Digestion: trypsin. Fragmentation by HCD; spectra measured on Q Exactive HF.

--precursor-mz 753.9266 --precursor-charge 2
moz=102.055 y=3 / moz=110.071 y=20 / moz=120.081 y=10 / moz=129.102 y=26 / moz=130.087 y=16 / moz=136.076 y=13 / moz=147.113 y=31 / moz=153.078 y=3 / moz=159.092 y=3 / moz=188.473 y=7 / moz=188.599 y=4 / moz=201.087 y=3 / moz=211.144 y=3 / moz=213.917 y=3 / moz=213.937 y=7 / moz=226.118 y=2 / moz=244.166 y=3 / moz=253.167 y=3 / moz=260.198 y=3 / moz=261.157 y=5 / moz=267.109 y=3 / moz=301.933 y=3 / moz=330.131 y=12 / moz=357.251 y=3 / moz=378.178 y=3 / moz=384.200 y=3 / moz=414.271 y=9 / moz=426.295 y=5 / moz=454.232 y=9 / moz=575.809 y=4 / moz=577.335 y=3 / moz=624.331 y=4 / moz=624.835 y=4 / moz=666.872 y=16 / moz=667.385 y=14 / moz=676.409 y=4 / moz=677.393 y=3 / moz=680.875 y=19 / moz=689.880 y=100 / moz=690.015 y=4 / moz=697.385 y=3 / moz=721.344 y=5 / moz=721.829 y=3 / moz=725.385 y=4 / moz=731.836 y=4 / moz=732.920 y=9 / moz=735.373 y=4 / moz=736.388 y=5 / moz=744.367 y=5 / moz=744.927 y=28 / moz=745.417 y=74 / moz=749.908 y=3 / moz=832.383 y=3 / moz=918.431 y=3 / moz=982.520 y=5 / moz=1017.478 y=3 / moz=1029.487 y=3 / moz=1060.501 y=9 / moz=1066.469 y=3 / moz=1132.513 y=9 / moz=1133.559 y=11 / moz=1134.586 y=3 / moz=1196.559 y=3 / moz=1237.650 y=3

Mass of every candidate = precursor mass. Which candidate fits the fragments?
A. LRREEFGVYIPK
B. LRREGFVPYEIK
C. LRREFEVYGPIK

C, LRREFEVYGPIK. Tally of matched b and y ions: 9 for A, 7 for B and 12 for C.

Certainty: secure, 99%
Fragment annotation: parent-17^2 at 745.42, y1 at 147.11, parent-18^2 at 744.93, y1-18 at 129.10, b11^2 at 680.88, y1-17 at 130.09, imm Y at 136.08, imm F at 120.08, y4 at 414.27, b3 at 426.30, b9^2 at 575.81, b10^2+i at 624.84, y6 at 676.41, b10^2 at 624.33, y5 at 577.34, PI internal at 211.14, y2 at 260.20, y10 at 1237.65, b2-17 at 253.17, y11^2 at 697.39, imm E at 102.06, y3 at 357.25